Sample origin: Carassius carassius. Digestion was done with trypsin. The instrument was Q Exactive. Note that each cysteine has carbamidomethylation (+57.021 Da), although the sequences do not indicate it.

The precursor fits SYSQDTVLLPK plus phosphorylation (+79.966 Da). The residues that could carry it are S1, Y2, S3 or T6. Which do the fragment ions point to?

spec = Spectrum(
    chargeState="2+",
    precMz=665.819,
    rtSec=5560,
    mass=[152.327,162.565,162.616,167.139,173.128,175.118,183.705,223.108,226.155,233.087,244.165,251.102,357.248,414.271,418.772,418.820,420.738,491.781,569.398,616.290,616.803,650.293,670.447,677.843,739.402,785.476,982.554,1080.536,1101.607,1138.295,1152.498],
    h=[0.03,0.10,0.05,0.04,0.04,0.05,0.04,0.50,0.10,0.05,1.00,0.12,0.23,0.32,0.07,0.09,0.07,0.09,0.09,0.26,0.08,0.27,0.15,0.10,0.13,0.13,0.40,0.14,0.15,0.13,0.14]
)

The site is S3, and the peptide is written SYS(+79.97)QDTVLLPK. It is S3, and not Y2, that fits b_2 at 251.102 and y_9 at 1080.536. Take b_2 at 251.102 and y_9 at 1080.536: this evidence fits S3 and not S1. A fit to y_6 at 670.447 and y_7 at 785.476 is obtained with S3 and not with T6.

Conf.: 99%
Peak labels:
244.165: y_2
357.248: y_3
569.398: y_5
670.447: y_6
785.476: y_7
1080.536: y_9
251.102: b_2
226.155: y_2-H2O
982.554: y_9-H3PO4
491.781: y_9-H3PO4++
223.108: a_2